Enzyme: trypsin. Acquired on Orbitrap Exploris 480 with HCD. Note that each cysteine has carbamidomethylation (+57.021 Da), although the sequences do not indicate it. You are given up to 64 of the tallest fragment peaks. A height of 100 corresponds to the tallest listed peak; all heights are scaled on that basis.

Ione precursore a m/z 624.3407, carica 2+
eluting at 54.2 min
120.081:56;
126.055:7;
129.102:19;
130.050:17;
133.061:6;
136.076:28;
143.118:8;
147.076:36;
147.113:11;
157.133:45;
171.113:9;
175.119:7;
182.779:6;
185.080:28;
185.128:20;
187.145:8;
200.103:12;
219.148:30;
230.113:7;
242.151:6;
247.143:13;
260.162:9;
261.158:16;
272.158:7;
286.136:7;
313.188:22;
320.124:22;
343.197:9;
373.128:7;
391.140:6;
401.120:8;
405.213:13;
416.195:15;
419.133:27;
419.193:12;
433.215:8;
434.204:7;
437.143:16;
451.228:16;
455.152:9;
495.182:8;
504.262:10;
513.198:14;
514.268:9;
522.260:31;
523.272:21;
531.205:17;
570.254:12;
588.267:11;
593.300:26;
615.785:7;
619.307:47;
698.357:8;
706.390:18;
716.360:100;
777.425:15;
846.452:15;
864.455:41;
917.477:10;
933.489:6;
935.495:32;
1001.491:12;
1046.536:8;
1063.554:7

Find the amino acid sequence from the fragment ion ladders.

Precursor m/z = 624.3407, charge = 2+, neutral mass = 1246.667 Da.

y ladder from the C-terminus, baseline water + proton = 19.018:
y1 147.113: +128.095 = K
y 261.158: +114.045 = possibly N, or G + G
y 451.228: +190.070 = W(+3.99)
y 522.260: +71.032 = A
y 593.300: +71.040 = A
y 706.390: +113.090 = L/I
y 777.425: +71.035 = A
y 864.455: +87.030 = S
y 935.495: +71.040 = A
y 1063.554: +128.059 = Q
Remainder from the last y ion to MH+: 184.12 = tentatively A + L/I, order unknown

b ions: N-terminus first, starting mass one proton (1.007):
b2 185.128: +184.121 = tentatively A + L/I, order unknown
b3 313.188: +128.060 = Q

From these steps alone: (184.121 Da)QASALAAW(+3.99)(114.045 Da)K. Each L may be isoleucine.

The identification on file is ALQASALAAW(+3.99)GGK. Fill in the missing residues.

184.121: AL, 184.121 by calculation
114.045: GG, 114.043 by calculation
Calculated mass 1246.667 Da; observed 1246.667 Da.

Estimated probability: 0.90
Annotation:
y1+: 147.113
y3+: 261.158
y4+: 451.228
y5+: 522.260
y6+: 593.300
y7+: 706.390
y8+: 777.425
y9+: 864.455
y10+: 935.495
y11+: 1063.554
b2+: 185.128
b3+: 313.188
y1-H2O+: 129.102
y4-NH3+: 434.204
y9-H2O+: 846.452
y10-H2O+: 917.477
y11-NH3+: 1046.536
y11-H2O++: 523.272
a2+: 157.133
internal ASA: 230.113
internal SAL: 272.158
internal ASAL: 343.197